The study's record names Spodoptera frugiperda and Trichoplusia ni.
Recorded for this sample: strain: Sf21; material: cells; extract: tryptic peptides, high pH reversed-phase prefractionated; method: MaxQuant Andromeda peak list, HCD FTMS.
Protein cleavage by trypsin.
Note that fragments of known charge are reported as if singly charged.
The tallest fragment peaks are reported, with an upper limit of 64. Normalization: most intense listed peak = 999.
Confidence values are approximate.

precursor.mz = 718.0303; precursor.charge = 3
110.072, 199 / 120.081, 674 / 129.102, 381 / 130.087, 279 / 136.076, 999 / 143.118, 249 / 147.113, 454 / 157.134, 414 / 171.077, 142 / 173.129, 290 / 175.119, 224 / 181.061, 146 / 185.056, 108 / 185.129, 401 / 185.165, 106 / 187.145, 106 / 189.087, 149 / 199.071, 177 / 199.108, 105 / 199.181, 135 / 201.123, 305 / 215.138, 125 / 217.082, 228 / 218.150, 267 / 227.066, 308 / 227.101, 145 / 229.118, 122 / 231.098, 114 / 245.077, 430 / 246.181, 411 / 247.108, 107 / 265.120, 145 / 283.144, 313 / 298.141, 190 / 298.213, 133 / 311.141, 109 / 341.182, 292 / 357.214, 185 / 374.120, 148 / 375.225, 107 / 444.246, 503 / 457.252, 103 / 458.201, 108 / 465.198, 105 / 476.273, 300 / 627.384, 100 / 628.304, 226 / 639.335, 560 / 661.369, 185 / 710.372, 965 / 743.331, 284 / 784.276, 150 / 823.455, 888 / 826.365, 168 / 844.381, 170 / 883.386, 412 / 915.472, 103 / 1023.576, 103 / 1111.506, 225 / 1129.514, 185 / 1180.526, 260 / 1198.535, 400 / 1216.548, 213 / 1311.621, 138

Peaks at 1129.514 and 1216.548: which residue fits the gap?
The two peaks differ by 87.034; this matches serine (S), residue mass 87.032.

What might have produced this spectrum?
ESGIGREN(deam)GLDSLLAYTEVK
Certainty: 95%

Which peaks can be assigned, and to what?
{"129.10": "y1-H2O", "130.09": "y1-NH3", "136.08": "imm. Y", "147.11": "y1", "157.13": "internal LA-CO", "173.13": "internal SL-CO", "185.13": "internal LA", "189.09": "a2", "199.07": "b2-H2O", "201.12": "internal SL", "217.08": "b2", "227.07": "internal EN(deam)-H2O", "229.12": "internal LD", "231.10": "internal TE", "245.08": "internal EN(deam)", "246.18": "y2", "247.11": "internal YT-H2O", "265.12": "internal YT", "298.21": "internal LLA", "357.21": "y3-H2O", "375.23": "y3", "458.20": "internal GREN(deam)", "465.20": "internal AYTE", "476.27": "y4", "639.34": "y5", "710.37": "y6", "823.46": "y7", "826.37": "b8-H2O", "844.38": "b8", "883.39": "b9-H2O", "1023.58": "y9", "1111.51": "b11-H2O", "1129.51": "b11", "1198.54": "b12-H2O", "1216.55": "b12", "1311.62": "b13-H2O"}

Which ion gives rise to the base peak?
That peak, m/z 136.076, is imm. Y: the immonium ion of tyrosine.

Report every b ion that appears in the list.
b2, b8, b11 and b12.